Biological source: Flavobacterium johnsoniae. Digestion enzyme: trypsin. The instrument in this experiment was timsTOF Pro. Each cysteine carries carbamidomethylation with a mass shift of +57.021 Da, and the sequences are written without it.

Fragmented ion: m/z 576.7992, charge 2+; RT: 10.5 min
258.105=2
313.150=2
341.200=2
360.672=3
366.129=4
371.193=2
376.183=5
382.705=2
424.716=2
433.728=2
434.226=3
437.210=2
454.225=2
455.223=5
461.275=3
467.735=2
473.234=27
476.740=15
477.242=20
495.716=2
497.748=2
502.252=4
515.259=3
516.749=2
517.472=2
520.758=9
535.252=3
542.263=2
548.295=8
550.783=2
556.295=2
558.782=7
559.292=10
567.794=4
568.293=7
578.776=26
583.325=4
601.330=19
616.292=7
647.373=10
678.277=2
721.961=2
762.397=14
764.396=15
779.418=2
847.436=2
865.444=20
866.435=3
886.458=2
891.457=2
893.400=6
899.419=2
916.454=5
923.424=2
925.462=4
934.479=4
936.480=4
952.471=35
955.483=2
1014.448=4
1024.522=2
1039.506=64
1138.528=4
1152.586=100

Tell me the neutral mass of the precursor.
1151.584 Da, the result of (m/z minus 1.00728) times 2.

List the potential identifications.
LSSTYKPNDK
Confidence: 0.99

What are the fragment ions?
[(371.193, "b4-H2O"), (376.183, "y3"), (382.705, "y6^2"), (424.716, "y7-NH3^2"), (455.223, "y4-H2O"), (467.735, "y8-H2O^2"), (473.234, "y4"), (476.740, "y8^2"), (567.794, "parent-H2O^2"), (568.293, "parent-NH3^2"), (583.325, "y5-H2O"), (601.330, "y5"), (764.396, "y6"), (847.436, "y7-H2O"), (865.444, "y7"), (891.457, "b8"), (952.471, "y8"), (1039.506, "y9"), (1152.586, "parent")]

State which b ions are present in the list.
b8.

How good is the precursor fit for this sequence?
Compared with the calculated m/z (576.7984), the error amounts to +1.4 ppm.